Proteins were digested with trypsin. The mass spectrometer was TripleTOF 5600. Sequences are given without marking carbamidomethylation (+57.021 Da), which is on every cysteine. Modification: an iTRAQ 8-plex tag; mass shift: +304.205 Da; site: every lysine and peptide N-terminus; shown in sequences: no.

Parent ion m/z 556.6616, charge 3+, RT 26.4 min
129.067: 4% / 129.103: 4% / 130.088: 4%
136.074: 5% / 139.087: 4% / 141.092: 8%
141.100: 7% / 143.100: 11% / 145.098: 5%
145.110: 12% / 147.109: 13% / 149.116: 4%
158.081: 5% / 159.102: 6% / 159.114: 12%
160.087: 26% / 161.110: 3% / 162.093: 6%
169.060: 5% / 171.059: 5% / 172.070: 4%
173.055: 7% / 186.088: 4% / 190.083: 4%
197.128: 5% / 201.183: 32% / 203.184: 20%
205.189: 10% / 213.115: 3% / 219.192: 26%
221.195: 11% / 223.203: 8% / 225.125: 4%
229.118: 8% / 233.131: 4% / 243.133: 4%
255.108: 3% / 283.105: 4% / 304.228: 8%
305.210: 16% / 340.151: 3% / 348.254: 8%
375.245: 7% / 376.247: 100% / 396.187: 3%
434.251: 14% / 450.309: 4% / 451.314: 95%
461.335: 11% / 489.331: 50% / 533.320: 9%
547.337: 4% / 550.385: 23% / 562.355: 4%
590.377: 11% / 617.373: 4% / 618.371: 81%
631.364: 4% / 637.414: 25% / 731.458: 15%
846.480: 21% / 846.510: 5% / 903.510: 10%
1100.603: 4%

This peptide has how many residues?
A total of 10 residues.

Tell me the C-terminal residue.
K, that is, lysine.

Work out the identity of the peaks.
y1 +K: 451.314
y2 +V: 550.385
y3 +S: 637.414
b1 +A: 376.247
b2 +L: 489.331
b3 +E: 618.371
b4 +L: 731.458
b5 +D: 846.480
b6 +G: 903.510
a1: 348.254
a2: 461.335
a3: 590.377
int(DG): 173.055
int(GQ): 186.088
int(LD): 229.118
int(LE): 243.133
tag ion: 305.210

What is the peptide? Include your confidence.
1. ALELDGQSVK: confident, 99%

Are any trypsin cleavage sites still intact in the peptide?
Count: 0.